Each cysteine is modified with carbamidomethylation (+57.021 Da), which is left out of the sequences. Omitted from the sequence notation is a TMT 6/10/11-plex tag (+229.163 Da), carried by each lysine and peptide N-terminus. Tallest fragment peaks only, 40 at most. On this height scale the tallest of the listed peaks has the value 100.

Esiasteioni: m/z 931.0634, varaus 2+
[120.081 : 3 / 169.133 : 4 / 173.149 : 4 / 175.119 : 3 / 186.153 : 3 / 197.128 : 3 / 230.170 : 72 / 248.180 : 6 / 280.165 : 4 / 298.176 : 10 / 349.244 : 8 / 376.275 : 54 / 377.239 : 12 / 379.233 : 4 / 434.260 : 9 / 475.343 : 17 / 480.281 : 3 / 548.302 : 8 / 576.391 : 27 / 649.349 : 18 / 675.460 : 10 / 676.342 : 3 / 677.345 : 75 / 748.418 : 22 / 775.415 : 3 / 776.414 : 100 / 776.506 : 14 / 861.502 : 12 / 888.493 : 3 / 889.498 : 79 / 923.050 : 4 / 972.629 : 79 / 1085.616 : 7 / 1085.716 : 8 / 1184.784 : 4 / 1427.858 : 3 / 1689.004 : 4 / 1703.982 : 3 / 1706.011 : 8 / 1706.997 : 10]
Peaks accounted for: 120.081: imm(F); 169.133: PV-CO internal; 197.128: PV internal; 230.170: intact tag; 280.165: PVT-H2O internal; 298.176: PVT internal; 349.244: a(1); 376.275: y(1); 377.239: b(1); 434.260: b(2); 475.343: y(2); 548.302: b(3); 576.391: y(3); 649.349: a(4); 675.460: y(4); 677.345: b(4); 748.418: a(5); 776.414: b(5); 776.506: y(5); 861.502: a(6); 889.498: b(6); 972.629: y(7); 1085.616: b(8); 1085.716: y(8); 1184.784: y(9); 1427.858: y(11)
Leading candidate: FGNEVIPVTVTVK
Estimated probability: 0.99
Not ruled out: none close
Mods: only the fixed ones | Chemical formula: C81[13C]8H147N17[15N]2O23 | Theoretical neutral mass: 1860.1126 Da | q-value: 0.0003 | Species: Homo sapiens | Observed mass: 1860.112 Da | Order taken from the database: P7-V8

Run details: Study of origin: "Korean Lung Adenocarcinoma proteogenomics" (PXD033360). Sample species: Homo sapiens. Recorded for this sample: material: lung tissue; clinical group: never-smoker lung adenocarcinoma without EGFR or ALK alteration; extract: tryptic peptides, high-pH reversed-phase fraction, global proteome; fraction: 12. The sample was digested using trypsin. Acquisition details: instrument Q Exactive, fragmentation HCD.